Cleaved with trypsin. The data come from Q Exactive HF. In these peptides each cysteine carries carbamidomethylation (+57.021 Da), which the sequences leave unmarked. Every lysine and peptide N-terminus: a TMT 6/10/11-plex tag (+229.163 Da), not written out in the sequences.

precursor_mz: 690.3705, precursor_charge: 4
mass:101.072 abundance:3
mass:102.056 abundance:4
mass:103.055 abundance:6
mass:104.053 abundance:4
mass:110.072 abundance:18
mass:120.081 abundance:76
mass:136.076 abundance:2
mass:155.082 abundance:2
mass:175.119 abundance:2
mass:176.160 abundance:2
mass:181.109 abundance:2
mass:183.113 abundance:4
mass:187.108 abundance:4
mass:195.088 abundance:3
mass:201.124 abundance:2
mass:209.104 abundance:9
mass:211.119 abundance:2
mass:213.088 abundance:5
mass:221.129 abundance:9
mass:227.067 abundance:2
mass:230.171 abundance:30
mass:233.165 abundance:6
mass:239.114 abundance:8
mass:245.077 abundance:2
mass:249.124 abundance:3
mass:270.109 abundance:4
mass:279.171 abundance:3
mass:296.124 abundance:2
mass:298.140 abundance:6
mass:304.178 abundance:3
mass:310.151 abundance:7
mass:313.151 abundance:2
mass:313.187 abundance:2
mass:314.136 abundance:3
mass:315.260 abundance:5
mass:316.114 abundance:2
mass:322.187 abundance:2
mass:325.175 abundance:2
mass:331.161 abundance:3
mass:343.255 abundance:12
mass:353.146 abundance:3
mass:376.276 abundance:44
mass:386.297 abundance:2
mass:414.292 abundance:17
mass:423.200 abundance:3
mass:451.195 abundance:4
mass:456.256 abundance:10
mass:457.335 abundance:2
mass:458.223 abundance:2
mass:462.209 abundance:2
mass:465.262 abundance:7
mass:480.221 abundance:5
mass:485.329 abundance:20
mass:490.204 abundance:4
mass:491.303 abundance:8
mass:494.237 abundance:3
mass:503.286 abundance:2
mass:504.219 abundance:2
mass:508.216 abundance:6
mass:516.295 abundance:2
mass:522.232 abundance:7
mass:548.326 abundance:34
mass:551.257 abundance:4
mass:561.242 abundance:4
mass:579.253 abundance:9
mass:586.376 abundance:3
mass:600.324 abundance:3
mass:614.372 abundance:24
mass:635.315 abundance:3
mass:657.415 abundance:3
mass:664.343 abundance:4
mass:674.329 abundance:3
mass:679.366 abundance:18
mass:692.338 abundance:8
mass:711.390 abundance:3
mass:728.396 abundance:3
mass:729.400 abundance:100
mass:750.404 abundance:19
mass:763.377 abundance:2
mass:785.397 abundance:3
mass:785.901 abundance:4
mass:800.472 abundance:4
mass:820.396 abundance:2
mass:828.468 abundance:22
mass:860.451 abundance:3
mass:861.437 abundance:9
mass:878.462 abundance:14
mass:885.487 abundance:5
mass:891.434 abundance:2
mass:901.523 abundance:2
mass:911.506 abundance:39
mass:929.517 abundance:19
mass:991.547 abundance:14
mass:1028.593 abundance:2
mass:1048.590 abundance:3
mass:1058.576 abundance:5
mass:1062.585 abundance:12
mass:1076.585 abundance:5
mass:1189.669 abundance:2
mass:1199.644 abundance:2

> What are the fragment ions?
729.400 = b5, 120.081 = imm F, 376.276 = y1, 911.506 = b7-H2O, 548.326 = y3, 230.171 = intact tag, 614.372 = b4, 828.468 = b6, 485.329 = b3, 750.404 = y5, 929.517 = b7, 110.072 = imm H, 679.366 = y4, 414.292 = b2, 991.547 = y7, 878.462 = y6, 1062.585 = y8, 343.255 = b1, 861.437 = y6-NH3, 221.129 = TF-CO internal, 209.104 = HA internal, 239.114 = TH internal, 491.303 = y2, 310.151 = THA internal, 522.232 = PDTHA internal, 213.088 = PD internal, 1058.576 = b8-H2O, 315.260 = a1, 1076.585 = b8, 104.053 = imm M, 102.056 = imm E, 270.109 = GPD internal, 183.113 = VT-H2O internal, 451.195 = PDTH internal, 800.472 = a6, 785.901 = y13^2+ M+1, 860.451 = y6-H2O, 711.390 = b5-H2O, 586.376 = a4, 785.397 = y13^2+, 635.315 = PDTHAI internal, 600.324 = y9^2+, 101.072 = imm Q, 314.136 = PDT internal, 249.124 = TF internal, 1048.590 = a8, 227.067 = ED-H2O internal, 296.124 = PDT-H2O internal, 245.077 = ED internal, 322.187 = HAI internal, 181.109 = HA-CO internal, 211.119 = TH-CO internal, 1199.644 = y9, 386.297 = a2, 155.082 = GP internal, 201.124 = VT internal, 901.523 = a7, 313.187 = AIQ internal, 1189.669 = b9, 316.114 = AED internal, 457.335 = a3

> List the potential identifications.
LAAEDVTFIGPDTHAIQAMGDK (99%)

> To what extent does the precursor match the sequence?
Taking 690.3676 as the calculated m/z, the error equals +4.2 ppm.